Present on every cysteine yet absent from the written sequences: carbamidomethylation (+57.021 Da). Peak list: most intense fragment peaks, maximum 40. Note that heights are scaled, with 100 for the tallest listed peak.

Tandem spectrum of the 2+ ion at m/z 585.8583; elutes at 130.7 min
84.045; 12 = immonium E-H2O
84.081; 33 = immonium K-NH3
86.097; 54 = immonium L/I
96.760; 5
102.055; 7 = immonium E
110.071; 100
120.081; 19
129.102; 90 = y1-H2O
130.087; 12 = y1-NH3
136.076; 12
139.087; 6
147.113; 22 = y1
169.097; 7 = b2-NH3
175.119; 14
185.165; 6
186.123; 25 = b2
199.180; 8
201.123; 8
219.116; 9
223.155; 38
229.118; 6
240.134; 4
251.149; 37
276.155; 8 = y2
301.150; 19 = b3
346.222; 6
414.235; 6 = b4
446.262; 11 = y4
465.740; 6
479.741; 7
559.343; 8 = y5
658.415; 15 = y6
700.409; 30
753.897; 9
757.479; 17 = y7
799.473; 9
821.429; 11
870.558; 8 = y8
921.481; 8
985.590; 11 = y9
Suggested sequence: GKDIVVLGIEK
ID confidence: 99%
PTMs: none; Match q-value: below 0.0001; Neutral mass: 1169.702 Da

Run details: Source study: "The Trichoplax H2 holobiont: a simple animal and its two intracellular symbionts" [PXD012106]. The sample material stems from Trichoplax sp. H2. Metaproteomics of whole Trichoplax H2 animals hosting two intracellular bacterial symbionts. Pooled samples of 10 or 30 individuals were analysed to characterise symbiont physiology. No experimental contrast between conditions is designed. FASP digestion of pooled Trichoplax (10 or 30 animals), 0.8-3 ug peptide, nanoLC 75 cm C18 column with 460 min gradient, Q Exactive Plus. Experimental condition: material: whole animals. Digest: trypsin. Fragmentation: HCD.